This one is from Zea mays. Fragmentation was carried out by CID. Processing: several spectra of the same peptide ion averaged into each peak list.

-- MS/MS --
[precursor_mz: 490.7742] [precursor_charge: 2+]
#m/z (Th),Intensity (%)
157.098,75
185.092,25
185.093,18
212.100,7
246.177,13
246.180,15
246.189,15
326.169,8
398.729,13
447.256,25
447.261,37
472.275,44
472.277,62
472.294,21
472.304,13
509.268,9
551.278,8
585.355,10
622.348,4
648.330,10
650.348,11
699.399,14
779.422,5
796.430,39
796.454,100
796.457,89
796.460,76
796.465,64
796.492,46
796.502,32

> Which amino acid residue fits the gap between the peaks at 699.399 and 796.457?
A difference of 97.058 is observed; it matches proline (P), residue mass 97.053.

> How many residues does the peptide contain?
It contains 9 residues.

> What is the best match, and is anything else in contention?
SPPNIPEVK, probability 99%

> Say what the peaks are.
mz,ion
796.457,y7
157.098,a2
472.277,y4
447.261,y8^2
185.092,b2
246.180,y2
699.399,y6
398.729,y7^2
650.348,PNIPEV internal
585.355,y5
648.330,PPNIPE internal
509.268,b5
326.169,PEV internal
551.278,PNIPE internal
779.422,y7-NH3

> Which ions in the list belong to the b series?
b2 and b5.

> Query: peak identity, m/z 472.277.
What appears at m/z 472.277 is y4, namely the last 4 residues (PEVK), charge 1+.

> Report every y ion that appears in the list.
y2, y4, y5, y6, y7 and y8.